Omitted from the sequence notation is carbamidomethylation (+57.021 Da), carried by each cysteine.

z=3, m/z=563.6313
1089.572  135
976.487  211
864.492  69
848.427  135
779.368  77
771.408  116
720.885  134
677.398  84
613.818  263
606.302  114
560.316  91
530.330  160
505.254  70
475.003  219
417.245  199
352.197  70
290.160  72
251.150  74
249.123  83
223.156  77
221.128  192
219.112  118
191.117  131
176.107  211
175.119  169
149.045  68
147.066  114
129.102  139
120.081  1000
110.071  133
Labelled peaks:
- y1, 175.119
- y4, 505.254
- y5, 606.302
- y7, 848.427
- y8, 976.487
- y9, 1089.572
- y10^2, 613.818
- y12^2, 720.885
- y13^2, 771.408
- b2, 249.123
- a2, 221.128
- internal IH-CO, 223.156
- internal IH, 251.150
- internal TIH, 352.197
- Imm-H, 110.071
- Imm-F, 120.081
Candidate sequences:
- FTTIHIQELTCVAR (prob. 99%)
Modified residues: only the fixed ones
Molecular formula: C74H121N21O22S
Calculated mass: 1687.8716 Da
Precursor error: +0.3 ppm
Matched intensity: 63%
Cleavages seen: 9 of 13
Observed mass: 1687.872 Da

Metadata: The sample: material: biological traces on historical clothing; extract: SDS-PAGE single band, trypsin digest. The peptides result from digestion with trypsin. What were the spectra measured on? Orbitrap Astral.